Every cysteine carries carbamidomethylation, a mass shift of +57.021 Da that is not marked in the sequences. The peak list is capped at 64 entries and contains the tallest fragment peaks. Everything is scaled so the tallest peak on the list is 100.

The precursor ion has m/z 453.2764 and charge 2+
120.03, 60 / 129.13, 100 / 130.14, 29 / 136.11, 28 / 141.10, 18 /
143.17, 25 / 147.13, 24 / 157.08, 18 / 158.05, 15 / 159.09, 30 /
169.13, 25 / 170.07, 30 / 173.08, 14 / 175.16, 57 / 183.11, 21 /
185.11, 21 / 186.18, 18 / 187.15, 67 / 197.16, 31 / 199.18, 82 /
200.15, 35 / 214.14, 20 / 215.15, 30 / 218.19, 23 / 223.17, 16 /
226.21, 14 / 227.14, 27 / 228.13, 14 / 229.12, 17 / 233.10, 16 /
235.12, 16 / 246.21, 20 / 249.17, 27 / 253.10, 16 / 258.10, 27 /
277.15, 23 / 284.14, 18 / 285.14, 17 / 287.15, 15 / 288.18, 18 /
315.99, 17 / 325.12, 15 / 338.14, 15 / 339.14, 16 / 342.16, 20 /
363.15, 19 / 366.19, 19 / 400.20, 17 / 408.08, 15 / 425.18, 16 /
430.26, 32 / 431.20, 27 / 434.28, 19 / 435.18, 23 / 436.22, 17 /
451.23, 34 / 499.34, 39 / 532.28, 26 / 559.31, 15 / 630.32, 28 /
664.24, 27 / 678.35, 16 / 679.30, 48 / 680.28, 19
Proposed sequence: LIFTGGVAK
Match confidence: 0.99
Runners-up: none close
Molecular formula: C43H72N10O11 | Error: +0.0 ppm | Explained intensity: 26% | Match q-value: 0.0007 | Species: Escherichia coli | Residues the ladder does not order: F3-T4, G5-V7
What each peak is:
120.03, 60 F immonium / 129.13, 100 y1-H2O / 130.14, 29 ? / 136.11, 28 ? / 141.10, 18 ? /
143.17, 25 ? / 147.13, 24 y1 / 157.08, 18 ? / 158.05, 15 ? / 159.09, 30 ? /
169.13, 25 ? / 170.07, 30 ? / 173.08, 14 ? / 175.16, 57 ? / 183.11, 21 ? /
185.11, 21 ? / 186.18, 18 ? / 187.15, 67 ? / 197.16, 31 ? / 199.18, 82 a2 /
200.15, 35 ? / 214.14, 20 ? / 215.15, 30 ? / 218.19, 23 y2 / 223.17, 16 ? /
226.21, 14 ? / 227.14, 27 b2 / 228.13, 14 ? / 229.12, 17 ? / 233.10, 16 ? /
235.12, 16 ? / 246.21, 20 ? / 249.17, 27 ? / 253.10, 16 ? / 258.10, 27 ? /
277.15, 23 ? / 284.14, 18 ? / 285.14, 17 ? / 287.15, 15 ? / 288.18, 18 ? /
315.99, 17 ? / 325.12, 15 ? / 338.14, 15 ? / 339.14, 16 ? / 342.16, 20 ? /
363.15, 19 ? / 366.19, 19 ? / 400.20, 17 ? / 408.08, 15 ? / 425.18, 16 ? /
430.26, 32 ? / 431.20, 27 y5 / 434.28, 19 ? / 435.18, 23 ? / 436.22, 17 ? /
451.23, 34 ? / 499.34, 39 ? / 532.28, 26 y6 or b5 / 559.31, 15 ? / 630.32, 28 ? /
664.24, 27 ? / 678.35, 16 ? / 679.30, 48 y7 / 680.28, 19 y7 13C

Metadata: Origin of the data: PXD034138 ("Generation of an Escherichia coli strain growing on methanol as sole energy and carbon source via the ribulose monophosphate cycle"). Sample species: Escherichia coli. Recorded for this sample: material: cells. Proteolytic enzyme: trypsin. What were the spectra measured on? Orbitrap Fusion Lumos. Fragment tolerance: 0.5 m/z.